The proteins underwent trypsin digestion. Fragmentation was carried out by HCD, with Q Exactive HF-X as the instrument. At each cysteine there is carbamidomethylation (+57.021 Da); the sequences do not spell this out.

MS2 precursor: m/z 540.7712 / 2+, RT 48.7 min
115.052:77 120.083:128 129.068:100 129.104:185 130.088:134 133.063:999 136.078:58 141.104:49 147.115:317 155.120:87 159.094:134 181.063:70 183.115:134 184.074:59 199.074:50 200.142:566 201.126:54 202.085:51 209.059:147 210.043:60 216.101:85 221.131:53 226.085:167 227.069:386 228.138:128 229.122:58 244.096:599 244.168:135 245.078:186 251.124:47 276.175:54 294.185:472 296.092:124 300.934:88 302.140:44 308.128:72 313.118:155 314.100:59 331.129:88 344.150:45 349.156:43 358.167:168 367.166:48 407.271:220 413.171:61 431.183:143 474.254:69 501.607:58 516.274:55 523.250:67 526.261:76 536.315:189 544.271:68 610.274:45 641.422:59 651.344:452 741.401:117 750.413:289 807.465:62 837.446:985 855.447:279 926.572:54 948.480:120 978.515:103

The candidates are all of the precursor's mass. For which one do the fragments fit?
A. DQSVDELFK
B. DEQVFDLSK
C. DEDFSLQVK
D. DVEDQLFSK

Option A.

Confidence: confident
What each peak is: 120.083: immonium F, 129.104: y1-H2O, 130.088: y1-NH3, 147.115: y1, 216.101: a2, 226.085: b2-H2O, 227.069: b2-NH3, 244.096: b2, 245.078: internal-DE, 276.175: y2-H2O, 294.185: y2, 302.140: internal-SVD, 313.118: b3-H2O, 314.100: b3-NH3, 331.129: b3, 344.150: internal-VDE, 358.167: internal-DEL, 407.271: y3, 413.171: b4-NH3, 431.183: internal-SVDE, 474.254: y8-H2O²⁺, 536.315: y4, 651.344: y5, 750.413: y6, 837.446: y7, 948.480: y8-NH3